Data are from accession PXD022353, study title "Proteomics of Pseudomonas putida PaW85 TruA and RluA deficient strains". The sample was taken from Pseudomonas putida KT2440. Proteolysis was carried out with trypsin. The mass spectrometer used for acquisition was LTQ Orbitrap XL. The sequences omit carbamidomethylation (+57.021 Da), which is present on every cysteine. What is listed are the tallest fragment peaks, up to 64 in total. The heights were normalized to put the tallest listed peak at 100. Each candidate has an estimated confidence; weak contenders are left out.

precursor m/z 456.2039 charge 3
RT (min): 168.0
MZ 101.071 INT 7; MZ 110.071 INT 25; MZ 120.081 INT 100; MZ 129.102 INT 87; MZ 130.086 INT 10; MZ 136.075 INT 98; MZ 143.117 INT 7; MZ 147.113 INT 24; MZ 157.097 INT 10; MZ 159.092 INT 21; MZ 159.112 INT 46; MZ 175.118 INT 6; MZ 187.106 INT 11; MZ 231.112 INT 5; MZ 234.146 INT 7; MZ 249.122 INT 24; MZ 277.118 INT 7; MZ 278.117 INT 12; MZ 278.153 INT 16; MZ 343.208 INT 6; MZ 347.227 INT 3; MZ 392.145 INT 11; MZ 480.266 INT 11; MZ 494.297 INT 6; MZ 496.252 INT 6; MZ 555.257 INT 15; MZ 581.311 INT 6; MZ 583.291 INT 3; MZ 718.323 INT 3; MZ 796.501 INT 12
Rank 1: SVFEDAYNYMK, 0.99
Modifications: none | Mass error: -0.9 ppm | Explained intensity: 75% | Bond coverage: 5 of 10 | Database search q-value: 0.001 | Protein: site-specific DNA-methyltransferase (adenine-specific) (hsdM, Q88DS8) | Position in protein: 107-117 | Taxon: Pseudomonas putida | Order taken from the database: S1-V2, F3-A6, N8-Y9
Ion assignments:
- Imm-F, 120.081
- Imm-Y, 136.075
- y1-H2O+, 129.102
- a2+, 159.112
- y1+, 147.113
- int FE-CO, 249.122
- y2+, 278.153
- y4+, 555.257
- b2+, 187.106
- int FED, 392.145
- y1-NH3+, 130.086
- int FE, 277.118
- y5+, 718.323